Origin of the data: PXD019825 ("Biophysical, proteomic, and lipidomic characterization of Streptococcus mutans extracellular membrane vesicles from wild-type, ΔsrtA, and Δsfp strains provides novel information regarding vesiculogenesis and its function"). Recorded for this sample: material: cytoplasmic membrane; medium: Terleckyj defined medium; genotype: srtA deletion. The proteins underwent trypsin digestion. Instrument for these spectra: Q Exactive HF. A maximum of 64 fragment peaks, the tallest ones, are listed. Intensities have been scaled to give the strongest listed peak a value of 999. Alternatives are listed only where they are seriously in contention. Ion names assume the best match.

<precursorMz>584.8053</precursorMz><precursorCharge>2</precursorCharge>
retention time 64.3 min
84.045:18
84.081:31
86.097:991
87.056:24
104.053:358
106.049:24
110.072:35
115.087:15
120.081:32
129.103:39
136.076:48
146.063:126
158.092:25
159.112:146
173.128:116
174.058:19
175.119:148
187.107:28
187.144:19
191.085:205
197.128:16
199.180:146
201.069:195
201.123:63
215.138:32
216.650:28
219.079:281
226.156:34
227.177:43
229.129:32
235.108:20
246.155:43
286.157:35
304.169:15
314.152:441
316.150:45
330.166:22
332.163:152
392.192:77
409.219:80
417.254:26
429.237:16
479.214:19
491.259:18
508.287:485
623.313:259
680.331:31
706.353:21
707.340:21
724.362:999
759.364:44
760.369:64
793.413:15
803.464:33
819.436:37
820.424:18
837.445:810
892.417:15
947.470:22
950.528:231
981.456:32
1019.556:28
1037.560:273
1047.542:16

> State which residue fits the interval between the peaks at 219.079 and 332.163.
Observed 113.084, residue mass 113.084, matched to leucine or isoleucine (L/I).

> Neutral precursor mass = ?
1167.596 Da; that is (m/z − 1.00728) times 2.

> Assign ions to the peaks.
imm(L/I) (86.097), imm(M) (104.053), imm(Y) (136.076), y1-NH3+ (158.092), internal-SI-CO (173.128), y1+ (175.119), internal-IT-CO (187.144), a2+ (191.085), internal-IT-H2O (197.128), internal-II-CO (199.180), b2-H2O+ (201.069), internal-SI (201.123), internal-IT (215.138), b2+ (219.079), internal-II (227.177), y2-NH3+ (229.129), internal-YA (235.108), y2+ (246.155), a3+ (304.169), b3-H2O+ (314.152), internal-TDV (316.150), internal-ITD (330.166), b3+ (332.163), y3-NH3+ (392.192), y3+ (409.219), internal-ITDV (429.237), internal-TDVY (479.214), y4-NH3+ (491.259), y4+ (508.287), y5+ (623.313), y6-H2O+ (706.353), y6-NH3+ (707.340), y6+ (724.362), y7-H2O+ (819.436), y7-NH3+ (820.424), y7+ (837.445), y8+ (950.528), y9-H2O+ (1019.556), y9+ (1037.560)

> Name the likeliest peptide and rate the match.
MSIITDVYAR, 99%